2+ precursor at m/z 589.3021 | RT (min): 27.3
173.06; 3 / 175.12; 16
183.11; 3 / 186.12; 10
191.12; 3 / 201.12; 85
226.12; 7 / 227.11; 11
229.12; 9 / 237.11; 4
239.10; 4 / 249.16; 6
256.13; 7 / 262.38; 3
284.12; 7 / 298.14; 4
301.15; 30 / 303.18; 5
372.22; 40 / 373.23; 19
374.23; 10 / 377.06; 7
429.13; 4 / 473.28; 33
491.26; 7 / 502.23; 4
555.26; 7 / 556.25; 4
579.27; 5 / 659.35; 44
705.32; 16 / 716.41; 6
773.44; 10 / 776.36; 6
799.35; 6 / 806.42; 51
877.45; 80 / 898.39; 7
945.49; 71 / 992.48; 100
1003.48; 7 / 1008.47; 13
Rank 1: K(cam)DAFADAVQR (moderate, 75%); or (cam)-KDAFADAVQR (very weak, 15%)
The peaks do not settle the modification site.
Protein match: Far upstream element-binding protein 2 (Khsrp, Q99PF5); Observed mass: 1176.590 Da
Peak assignments (first sequence): y1 175.12; y2 303.18; y4 473.28; y6 659.35; y7 806.42; y8 877.45; y9 992.48; b2 301.15; b6 705.32; b7 776.36; b9 1003.48; b2-NH3 284.12; b4-NH3 502.23

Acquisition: Sample species: Rattus rattus. Peptides were produced with trypsin as the protease. Which instrument? LTQ Orbitrap Elite.